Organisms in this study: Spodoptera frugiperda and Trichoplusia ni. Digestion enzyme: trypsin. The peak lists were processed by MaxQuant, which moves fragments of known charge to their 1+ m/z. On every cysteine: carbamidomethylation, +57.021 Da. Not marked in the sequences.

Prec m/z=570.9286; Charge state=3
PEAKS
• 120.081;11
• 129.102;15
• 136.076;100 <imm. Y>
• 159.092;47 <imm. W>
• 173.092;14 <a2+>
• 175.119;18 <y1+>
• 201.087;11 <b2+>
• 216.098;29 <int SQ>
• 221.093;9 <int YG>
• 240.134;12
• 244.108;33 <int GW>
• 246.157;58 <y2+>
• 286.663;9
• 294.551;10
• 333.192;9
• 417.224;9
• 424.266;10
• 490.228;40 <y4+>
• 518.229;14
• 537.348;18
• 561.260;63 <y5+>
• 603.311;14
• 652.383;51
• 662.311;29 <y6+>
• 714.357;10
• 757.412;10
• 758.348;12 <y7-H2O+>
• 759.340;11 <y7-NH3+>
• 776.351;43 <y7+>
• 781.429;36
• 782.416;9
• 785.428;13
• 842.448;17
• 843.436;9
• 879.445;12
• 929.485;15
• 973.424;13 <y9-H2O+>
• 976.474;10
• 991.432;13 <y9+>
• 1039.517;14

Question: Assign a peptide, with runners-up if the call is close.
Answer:
1) EAYGWLSQNTAEDAR 99%

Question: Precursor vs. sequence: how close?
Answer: Error -0.3 ppm vs. calculated m/z 570.9288.

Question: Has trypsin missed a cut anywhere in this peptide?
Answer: None.

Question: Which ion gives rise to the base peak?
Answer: Peak at m/z 136.076, assigned imm. Y: the immonium ion of tyrosine.